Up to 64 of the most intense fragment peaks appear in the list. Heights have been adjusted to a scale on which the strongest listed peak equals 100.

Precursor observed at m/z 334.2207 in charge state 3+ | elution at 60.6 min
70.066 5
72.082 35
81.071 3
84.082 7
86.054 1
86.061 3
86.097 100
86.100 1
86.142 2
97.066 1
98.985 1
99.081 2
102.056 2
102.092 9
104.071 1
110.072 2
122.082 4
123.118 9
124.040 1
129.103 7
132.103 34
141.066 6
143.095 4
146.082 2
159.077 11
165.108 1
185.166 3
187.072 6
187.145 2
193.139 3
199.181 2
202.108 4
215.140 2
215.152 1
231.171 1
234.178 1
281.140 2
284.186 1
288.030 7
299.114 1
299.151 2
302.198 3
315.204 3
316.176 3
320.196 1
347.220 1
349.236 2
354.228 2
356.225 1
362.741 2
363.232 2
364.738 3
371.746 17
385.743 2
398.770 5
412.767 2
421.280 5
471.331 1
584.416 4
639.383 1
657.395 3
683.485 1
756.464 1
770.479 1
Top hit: TLKNSLIVI
Confidence: 40%
Other contenders: GEKKTLIVL (30%); another sequence or form (30%)
Different peptides fit this precursor.
Measured neutral mass: 999.640 Da
Peak identities (best match): immonium L/I at 86.097; immonium V at 72.082; y1 at 132.103; immonium K-NH3 at 84.082; b6 at 657.395; a2 at 187.145; b7(2+) at 385.743; b2 at 215.140; y2 at 231.171; b6-H2O at 639.383; b6-H2O(2+) at 320.196; b7 at 770.479

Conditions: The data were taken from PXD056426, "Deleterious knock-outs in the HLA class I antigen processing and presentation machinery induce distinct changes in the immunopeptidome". The sample was prepared from Homo sapiens. The peptides were measured without protease digestion. Run on Q Exactive HF, fragmented with HCD.